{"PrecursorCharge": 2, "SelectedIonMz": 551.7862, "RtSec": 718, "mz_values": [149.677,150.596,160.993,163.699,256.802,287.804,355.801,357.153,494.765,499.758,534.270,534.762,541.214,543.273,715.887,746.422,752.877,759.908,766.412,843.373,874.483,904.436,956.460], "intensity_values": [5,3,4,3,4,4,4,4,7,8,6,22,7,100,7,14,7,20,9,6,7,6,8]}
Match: NNQHYSVLK [99%]
Calculated monoisotopic mass: 1101.5567 Da
Error: +1.0 ppm
Bond coverage: 5 of 8
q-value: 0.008
Source protein: ATP-dependent helicase (dnaQ, A0A068DYF6)
Position in protein: 167-175
Measured neutral mass: 1101.558 Da
Order not fixed by the main ion series: H4-V7
Peak assignments: p-NH3++ (543.27), y6+ (746.42), b8+ (956.46), y7+ (874.48), y8++ (494.77), b7+ (843.37), b3+ (357.15)

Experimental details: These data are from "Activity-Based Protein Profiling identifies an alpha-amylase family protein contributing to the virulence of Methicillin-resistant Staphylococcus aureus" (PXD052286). Species sampled: Staphylococcus aureus. Conditions of this sample: strain: USA300 JE2; material: cells; medium: tryptic soy agar with 100 mM MgCl2; time: 24 h growth; extract: streptavidin enrichment of probe-labelled proteins. The protein sample was treated with trypsin for digestion. Which instrument and fragmentation? LTQ Orbitrap and CID.